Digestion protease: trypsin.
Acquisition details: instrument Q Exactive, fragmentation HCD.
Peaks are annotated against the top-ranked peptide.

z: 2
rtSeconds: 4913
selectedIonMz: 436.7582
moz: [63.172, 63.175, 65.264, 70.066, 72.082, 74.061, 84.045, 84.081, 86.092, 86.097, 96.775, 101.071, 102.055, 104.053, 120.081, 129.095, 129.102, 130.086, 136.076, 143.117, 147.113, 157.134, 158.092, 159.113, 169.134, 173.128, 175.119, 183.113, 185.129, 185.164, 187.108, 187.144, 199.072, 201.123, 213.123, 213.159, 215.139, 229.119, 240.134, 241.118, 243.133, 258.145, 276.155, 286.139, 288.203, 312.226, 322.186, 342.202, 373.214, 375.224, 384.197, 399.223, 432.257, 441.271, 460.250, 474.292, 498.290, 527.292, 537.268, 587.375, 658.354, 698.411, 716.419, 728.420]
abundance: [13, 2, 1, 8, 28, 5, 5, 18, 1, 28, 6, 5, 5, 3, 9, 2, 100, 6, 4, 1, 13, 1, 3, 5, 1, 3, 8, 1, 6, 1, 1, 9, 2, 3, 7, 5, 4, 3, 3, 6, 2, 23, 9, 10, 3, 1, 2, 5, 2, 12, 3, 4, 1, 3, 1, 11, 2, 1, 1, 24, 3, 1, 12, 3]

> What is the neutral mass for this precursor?
Mass (neutral) 871.502 Da, computed as (m/z − 1.00728) × 2.

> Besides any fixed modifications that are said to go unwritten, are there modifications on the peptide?
Yes (carbamidomethylation on the N-terminus).

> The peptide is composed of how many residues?
7 residues.

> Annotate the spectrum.
147.113 -> y1 | 276.155 -> y2 | 375.224 -> y3 | 474.292 -> y4 | 587.375 -> y5 | 716.419 -> y6 | 286.139 -> b2 | 399.223 -> b3 | 498.290 -> b4 | 130.086 -> y1-NH3 | 698.411 -> y6-H2O | 129.102 -> a1 | 258.145 -> a2 | 185.164 -> int. IV-CO | 201.123 -> int. VE-CO | 213.159 -> int. IV | 215.139 -> int. EI-CO | 229.119 -> int. VE | 243.133 -> int. EI | 312.226 -> int. IVV | 342.202 -> int. EIV | 441.271 -> int. EIVV | 72.082 -> imm(V) | 84.045 -> imm(E-H2O) | 84.081 -> imm(K-NH3) | 86.097 -> imm(L/I) | 102.055 -> imm(E)

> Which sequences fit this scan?
1) (cam)-VEIVVEK (prob. 85%)

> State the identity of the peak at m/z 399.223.
Ion: b3. m/z: 399.223. Corresponds to the first 3 residues (VEI), charge 1+.

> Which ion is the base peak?
Assignment for m/z 129.102: a1, i.e. the first residue (V), charge 1+, minus CO.

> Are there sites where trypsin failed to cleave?
No site was missed.